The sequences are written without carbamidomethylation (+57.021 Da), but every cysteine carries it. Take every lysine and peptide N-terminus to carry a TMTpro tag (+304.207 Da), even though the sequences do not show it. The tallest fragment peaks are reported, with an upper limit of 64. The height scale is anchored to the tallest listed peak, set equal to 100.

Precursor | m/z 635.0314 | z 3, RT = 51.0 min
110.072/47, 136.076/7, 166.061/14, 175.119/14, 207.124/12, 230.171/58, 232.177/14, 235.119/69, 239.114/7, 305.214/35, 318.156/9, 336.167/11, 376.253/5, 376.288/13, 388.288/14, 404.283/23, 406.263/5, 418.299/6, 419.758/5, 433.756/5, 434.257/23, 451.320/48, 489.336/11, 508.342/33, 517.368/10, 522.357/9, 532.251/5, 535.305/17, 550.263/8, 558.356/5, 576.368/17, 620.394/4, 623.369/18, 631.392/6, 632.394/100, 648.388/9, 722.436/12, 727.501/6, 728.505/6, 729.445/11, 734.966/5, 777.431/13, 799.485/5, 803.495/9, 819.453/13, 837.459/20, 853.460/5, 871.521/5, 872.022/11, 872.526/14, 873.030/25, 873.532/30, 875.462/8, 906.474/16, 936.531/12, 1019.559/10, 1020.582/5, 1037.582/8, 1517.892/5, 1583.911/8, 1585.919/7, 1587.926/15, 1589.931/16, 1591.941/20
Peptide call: VIDPHTVDVDGK [99%]
Error: +0.8 ppm
Intensity explained: 43%
Bonds covered: 11 of 11
Neutral mass: 1902.072 Da
Order not shown by the fragments: none
Matched peaks:
  110.072 imm H
  305.214 whole tag
  318.156 internal PHT-H2O
  336.167 internal PHT
  376.288 a1
  404.283 b1
  433.756 b5 2+
  451.320 y1
  508.342 y2
  517.368 b2
  550.263 internal PHTVD
  623.369 y3
  632.394 b3
  722.436 y4
  729.445 b4
  819.453 y5-H2O
  837.459 y5
  936.531 y6
  1037.582 y7
Likely interfering peptide: ETIEELKK, 3+, precursor 634.73. Ions: b2 535.305, b3 648.388, b4 777.431, b5 906.474, b6 1019.559

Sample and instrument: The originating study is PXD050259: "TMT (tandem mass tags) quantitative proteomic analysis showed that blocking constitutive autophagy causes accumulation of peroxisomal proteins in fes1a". Sample source (organism): Arabidopsis thaliana. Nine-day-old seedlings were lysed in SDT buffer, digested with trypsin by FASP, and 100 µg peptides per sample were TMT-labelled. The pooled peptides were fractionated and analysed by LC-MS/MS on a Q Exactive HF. The sample: material: seedlings; medium: MS solid medium. Digestion: trypsin. Acquisition details: instrument Q Exactive HF, fragmentation HCD.